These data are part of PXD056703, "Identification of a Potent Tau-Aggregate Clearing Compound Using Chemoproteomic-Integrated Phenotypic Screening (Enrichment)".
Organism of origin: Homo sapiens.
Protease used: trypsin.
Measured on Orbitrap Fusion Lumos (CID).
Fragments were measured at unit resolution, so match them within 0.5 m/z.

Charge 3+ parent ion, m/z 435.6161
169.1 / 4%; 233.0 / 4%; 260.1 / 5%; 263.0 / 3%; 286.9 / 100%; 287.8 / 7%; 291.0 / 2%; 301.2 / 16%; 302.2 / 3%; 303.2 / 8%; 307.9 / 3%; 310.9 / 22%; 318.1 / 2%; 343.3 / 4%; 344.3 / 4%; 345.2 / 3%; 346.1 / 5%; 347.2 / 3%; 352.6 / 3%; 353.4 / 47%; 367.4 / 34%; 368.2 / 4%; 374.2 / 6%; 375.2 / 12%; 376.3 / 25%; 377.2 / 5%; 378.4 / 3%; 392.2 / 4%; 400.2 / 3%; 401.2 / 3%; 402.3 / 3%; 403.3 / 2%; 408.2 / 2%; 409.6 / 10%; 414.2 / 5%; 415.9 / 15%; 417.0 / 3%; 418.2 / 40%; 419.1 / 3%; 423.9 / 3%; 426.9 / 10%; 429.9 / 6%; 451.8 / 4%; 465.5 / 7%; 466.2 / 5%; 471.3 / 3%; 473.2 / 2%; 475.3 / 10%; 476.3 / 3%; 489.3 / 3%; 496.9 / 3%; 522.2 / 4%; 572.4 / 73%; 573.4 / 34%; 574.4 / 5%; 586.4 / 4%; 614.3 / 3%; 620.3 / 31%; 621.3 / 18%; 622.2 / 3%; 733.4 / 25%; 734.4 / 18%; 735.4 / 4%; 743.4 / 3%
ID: FDK[TMT6plex]LPVK[TMT6plex] (probable, 95%)
PTMs: a TMT 6/10/11-plex tag on K3 and a TMT 6/10/11-plex tag on K7
Elemental formula: C57[13C]8H107N11[15N]2O14
Theoretical neutral mass: 1303.8270 Da
Share of listed intensity explained: 53%
Cleavages seen: 5 of 6
Protein: AT-rich interactive domain-containing protein 1A (ARID1A, O14497)
Position in protein: 1809-1815
Interpreted peaks: 263.0 b2, 286.9 y3(2+), 310.9 b3(2+), 367.4 b4(2+), 376.3 y1, 377.2 y1+i, 415.9 b5(2+), 475.3 y2, 476.3 y2+i, 572.4 y3, 573.4 y3+i, 620.3 b3, 733.4 b4